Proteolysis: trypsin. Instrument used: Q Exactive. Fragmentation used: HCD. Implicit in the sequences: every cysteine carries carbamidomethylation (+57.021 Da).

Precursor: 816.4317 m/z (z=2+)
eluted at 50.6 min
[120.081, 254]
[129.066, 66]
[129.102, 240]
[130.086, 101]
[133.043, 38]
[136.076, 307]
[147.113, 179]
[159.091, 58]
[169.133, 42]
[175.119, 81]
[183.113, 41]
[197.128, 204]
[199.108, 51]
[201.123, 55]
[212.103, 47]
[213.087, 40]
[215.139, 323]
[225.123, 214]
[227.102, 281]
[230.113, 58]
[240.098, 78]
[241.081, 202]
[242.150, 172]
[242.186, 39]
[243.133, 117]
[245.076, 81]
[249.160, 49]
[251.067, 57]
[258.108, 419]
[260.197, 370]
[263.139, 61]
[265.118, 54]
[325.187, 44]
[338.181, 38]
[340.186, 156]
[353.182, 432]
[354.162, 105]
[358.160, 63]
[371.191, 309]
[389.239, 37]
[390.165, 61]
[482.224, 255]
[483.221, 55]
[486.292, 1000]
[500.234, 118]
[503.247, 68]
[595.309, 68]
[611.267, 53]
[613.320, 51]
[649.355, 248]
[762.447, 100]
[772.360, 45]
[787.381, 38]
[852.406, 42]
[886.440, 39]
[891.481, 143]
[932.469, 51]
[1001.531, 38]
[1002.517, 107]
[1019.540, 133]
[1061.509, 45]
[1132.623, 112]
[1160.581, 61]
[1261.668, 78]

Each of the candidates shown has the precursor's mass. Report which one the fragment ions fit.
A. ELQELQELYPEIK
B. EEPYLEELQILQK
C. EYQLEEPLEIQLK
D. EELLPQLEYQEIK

A

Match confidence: firm
Peak annotations: 147.113 -> y(1) +K, 260.197 -> y(2) +I, 389.239 -> y(3) +E, 486.292 -> y(4) +P, 649.355 -> y(5) +Y, 891.481 -> y(7) +EL, 1019.540 -> y(8) +Q, 1132.623 -> y(9) +L, 1261.668 -> y(10) +E, 243.133 -> b(2) +EL, 371.191 -> b(3) +Q, 500.234 -> b(4) +E, 613.320 -> b(5) +L, 129.102 -> y(1)-H2O, 130.086 -> y(1)-NH3, 242.186 -> y(2)-H2O, 1001.531 -> y(8)-H2O, 1002.517 -> y(8)-NH3, 225.123 -> b(2)-H2O, 353.182 -> b(3)-H2O, 354.162 -> b(3)-NH3, 482.224 -> b(4)-H2O, 595.309 -> b(5)-H2O, 852.406 -> b(7)-H2O, 215.139 -> a(2), 199.108 -> internal PE-CO, 227.102 -> internal PE, 230.113 -> internal QE-CO, 240.098 -> internal QE-H2O, 242.150 -> internal LQ, 258.108 -> internal QE, 340.186 -> internal PEI, 390.165 -> internal YPE, 503.247 -> internal ELYP, 136.076 -> immonium Y